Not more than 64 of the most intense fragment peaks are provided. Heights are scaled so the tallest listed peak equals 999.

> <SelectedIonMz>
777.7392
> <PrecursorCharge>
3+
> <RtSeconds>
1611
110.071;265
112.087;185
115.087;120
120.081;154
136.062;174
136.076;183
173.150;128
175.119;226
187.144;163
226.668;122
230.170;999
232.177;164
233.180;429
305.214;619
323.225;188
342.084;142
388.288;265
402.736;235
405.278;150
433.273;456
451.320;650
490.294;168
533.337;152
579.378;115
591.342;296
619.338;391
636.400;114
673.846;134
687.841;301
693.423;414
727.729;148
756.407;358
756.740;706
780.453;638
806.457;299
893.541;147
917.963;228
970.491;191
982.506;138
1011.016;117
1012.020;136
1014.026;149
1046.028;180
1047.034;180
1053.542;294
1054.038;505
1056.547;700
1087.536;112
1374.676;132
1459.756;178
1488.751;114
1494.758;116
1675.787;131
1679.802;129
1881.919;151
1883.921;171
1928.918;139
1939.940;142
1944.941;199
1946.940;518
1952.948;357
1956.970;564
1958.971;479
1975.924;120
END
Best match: (+304.21)-QGEMREM(+15.99)QQLSGGQK(+304.21) - 55%; else (+304.21)-QGEM(+15.99)REMQQLSGGQK(+304.21) - 40%
From protein: Structural maintenance of chromosomes protein 3 (SMC3, Q9UQE7) | Observed mass: 2330.196 Da
Peaks accounted for (best match):
mz,ion
112.09,immonium R-NH3
305.21,whole tag
405.28,a(1)
433.27,b(1)
451.32,y(1)
490.29,b(2)
579.38,y(2)
591.34,a(3)
619.34,b(3)
636.40,y(3)
693.42,y(4)
756.41,prec-CH4SO^3
756.74,prec-CH4SO^3 M+1
780.45,y(5)
893.54,y(6)
1374.68,b(9)-CH4SO
1881.92,y(14)-NH3

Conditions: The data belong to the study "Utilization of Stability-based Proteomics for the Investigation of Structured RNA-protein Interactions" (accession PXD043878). The biological material was derived from Homo sapiens. Conditions of this sample: strain: LNCaP; material: nuclear lysate. Digestion of the proteins employed trypsin. Instrument = Orbitrap Exploris 480; fragmentation = HCD.